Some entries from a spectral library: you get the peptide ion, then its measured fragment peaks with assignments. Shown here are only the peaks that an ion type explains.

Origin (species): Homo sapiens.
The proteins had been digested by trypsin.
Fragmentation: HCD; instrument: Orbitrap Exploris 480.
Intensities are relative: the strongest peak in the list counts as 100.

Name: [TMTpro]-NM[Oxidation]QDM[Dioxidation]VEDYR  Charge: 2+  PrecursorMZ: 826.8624
<peaks>
136.075 = 6 Y immonium,
158.092 = 6 y1-NH3,
175.119 = 17 y1,
305.214 = 4 whole tag,
321.155 = 6 y2-NH3,
338.182 = 100 y2,
391.262 = 7 a1,
419.256 = 6 b1,
453.208 = 7 y3,
681.317 = 2 y5,
745.379 = 4 b4-CH4SO,
794.863 = 91 precursor-CH4SO(2+),
844.348 = 11 y6,
908.409 = 7 b5-CH4SO,
959.378 = 3 y7,
972.406 = 3 b5,
1007.475 = 3 b6-CH4SO,
1070.407 = 2 y8-NH3,
1087.433 = 3 y8,
1136.520 = 4 b7-CH4SO,
1170.470 = 5 y9-CH4SO,
1251.548 = 23 b8-CH4SO,
1315.545 = 5 b8
</peaks>
ID confidence: 0.90

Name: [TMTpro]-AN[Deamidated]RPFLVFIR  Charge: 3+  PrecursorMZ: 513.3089
<peaks>
112.087 = 20 R-NH3 immonium,
120.080 = 44 F immonium,
158.092 = 13 y1-NH3,
175.118 = 85 y1,
271.176 = 13 y2-NH3,
305.214 = 14 whole tag,
324.193 = 30 b3(2+),
358.212 = 11 PFL internal,
376.252 = 10 b1,
435.270 = 11 y3,
457.277 = 7 PFLV internal,
491.278 = 9 b2,
502.795 = 10 b6(2+),
524.325 = 19 y8(2+),
534.338 = 25 y4,
552.328 = 40 b7(2+),
625.862 = 25 b8(2+),
630.351 = 34 b3-NH3,
647.422 = 21 y5,
794.488 = 15 y6,
891.543 = 100 y7,
1145.646 = 14 y9-NH3
</peaks>
ID confidence: 0.99